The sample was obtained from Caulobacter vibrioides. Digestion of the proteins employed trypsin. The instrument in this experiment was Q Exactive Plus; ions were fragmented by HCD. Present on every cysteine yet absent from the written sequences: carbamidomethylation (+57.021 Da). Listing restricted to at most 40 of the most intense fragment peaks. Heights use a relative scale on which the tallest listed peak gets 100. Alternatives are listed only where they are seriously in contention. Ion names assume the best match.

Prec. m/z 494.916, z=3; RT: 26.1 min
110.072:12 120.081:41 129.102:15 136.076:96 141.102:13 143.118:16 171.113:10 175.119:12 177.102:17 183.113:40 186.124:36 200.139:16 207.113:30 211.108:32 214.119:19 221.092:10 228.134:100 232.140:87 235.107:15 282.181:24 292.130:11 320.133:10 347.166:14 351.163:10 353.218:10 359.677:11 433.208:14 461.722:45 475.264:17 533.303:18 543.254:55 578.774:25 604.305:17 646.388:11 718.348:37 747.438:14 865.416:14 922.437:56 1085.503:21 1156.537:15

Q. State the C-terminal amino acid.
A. Arginine [R].

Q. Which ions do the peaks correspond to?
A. y1 +R (175.12), y2 +G (232.14), y3 +D (347.17), y4 +K (475.26), y5 +E (604.31), y6 +N (718.35), y6++ (359.68), y7 +F (865.42), y7++ (433.21), y8 +G (922.44), y8++ (461.72), y9 +Y (1085.50), y9++ (543.25), y10 +A (1156.54), y10++ (578.77), b2 +LN (228.13), y6-NH3++ (351.16), b2-NH3 (211.11), a2 (200.14), internal-VA-CO (143.12), internal-VA (171.11), internal-NV-CO (186.12), internal-AY-CO (207.11), internal-NV (214.12), internal-YG (221.09), internal-AY (235.11), internal-AYG (292.13), imm F (120.08), imm Y (136.08)

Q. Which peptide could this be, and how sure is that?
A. LNVAYGFNEKDGR, probability 99%

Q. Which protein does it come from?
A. Acylamino-acid-releasing enzyme (CCNA_03355, A0A0H3CC42), residues 273 to 285.

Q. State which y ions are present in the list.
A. y1, y2, y3, y4, y5, y6, y7, y8, y9 and y10.